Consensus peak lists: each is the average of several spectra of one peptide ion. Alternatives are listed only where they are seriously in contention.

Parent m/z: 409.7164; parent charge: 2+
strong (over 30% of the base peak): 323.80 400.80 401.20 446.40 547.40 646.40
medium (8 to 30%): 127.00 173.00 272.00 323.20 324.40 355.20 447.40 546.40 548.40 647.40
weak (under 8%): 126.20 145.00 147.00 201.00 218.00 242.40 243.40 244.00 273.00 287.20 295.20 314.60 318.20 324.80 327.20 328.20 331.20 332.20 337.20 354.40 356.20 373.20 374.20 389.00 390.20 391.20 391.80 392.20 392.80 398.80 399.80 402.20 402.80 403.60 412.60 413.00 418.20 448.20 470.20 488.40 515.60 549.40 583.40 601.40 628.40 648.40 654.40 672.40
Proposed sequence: GDVTDLAK
Certainty: 99%
Runners-up: none close
PTMs: none; Elemental formula: C34H59N9O14; Theoretical neutral mass: 817.4181 Da; Matched intensity: 69%; Order not shown by the fragments: G1-D2
Peak assignments: {"147.00": "y1", "331.20": "y3", "446.40": "y4", "547.40": "y5", "646.40": "y6", "323.80": "y6(2+)", "173.00": "b2", "272.00": "b3", "373.20": "b4", "601.40": "b6", "672.40": "b7", "355.20": "b4-H2O", "470.20": "b5-H2O", "583.40": "b6-H2O", "654.40": "b7-H2O", "145.00": "a2", "400.80": "prec-H2O(2+)", "447.40": "y4 iso1", "548.40": "y5 iso1", "647.40": "y6 iso1"}

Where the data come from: In terms of species, the sample is from Danio rerio. Fragment ions were generated by CID. The fragment scans are low resolution (about ±0.5 m/z).